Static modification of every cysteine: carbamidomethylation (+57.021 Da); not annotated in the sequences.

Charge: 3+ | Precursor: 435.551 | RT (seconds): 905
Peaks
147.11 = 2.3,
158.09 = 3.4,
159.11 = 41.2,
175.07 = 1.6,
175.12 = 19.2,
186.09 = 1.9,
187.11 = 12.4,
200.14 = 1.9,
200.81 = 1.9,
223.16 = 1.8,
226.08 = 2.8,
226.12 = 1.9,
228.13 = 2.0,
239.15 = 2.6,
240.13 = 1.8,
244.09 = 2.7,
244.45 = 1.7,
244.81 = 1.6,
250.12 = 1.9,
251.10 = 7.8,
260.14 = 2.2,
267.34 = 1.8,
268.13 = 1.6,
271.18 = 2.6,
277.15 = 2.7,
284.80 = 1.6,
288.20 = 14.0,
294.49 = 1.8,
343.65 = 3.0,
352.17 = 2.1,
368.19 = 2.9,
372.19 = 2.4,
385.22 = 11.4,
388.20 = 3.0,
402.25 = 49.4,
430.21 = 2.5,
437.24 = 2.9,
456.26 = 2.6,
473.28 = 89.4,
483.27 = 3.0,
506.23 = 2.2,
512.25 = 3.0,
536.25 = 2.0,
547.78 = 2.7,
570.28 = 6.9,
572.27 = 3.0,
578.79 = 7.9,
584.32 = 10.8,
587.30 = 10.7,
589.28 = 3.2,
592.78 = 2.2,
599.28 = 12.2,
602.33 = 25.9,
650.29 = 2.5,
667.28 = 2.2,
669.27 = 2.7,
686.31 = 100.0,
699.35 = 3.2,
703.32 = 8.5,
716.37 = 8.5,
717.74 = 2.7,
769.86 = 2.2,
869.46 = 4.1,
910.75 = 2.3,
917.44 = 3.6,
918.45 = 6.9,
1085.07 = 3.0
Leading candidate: MKQSNNEANLR (99%)
Mods: none
Elemental formula: C51H89N19O19S
Theoretical neutral mass: 1303.6303 Da
Share of listed intensity explained: 52%
Cleavages seen: 9 of 10
Precursor neutral mass: 1303.631 Da
Residues whose order the peaks leave open: S4-N5
Interpreted peaks: y(1)-NH3 158.09 | y(1) 175.12 | b(3)-NH3++ 186.09 | int. NL-CO 200.14 | int. NE-H2O 226.08 | int. NL 228.13 | int. NE 244.09 | b(2) 260.14 | y(2)-NH3 271.18 | y(2) 288.20 | b(6)-NH3++ 343.65 | b(6)++ 352.17 | y(3)-NH3 385.22 | b(3) 388.20 | y(3) 402.25 | y(4)-NH3 456.26 | y(4) 473.28 | y(10)-NH3++ 578.79 | y(5)-H2O 584.32 | y(10)++ 587.30 | b(5) 589.28 | y(5) 602.33 | b(6) 703.32 | y(6) 716.37 | y(8) 917.44

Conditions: The sample was prepared from Homo sapiens. Sample details: strain: HEK293T; material: virus-like particles; genotype: GAG-unrelated bait (control). The proteins were cleaved with trypsin. Peptide fragmentation: HCD.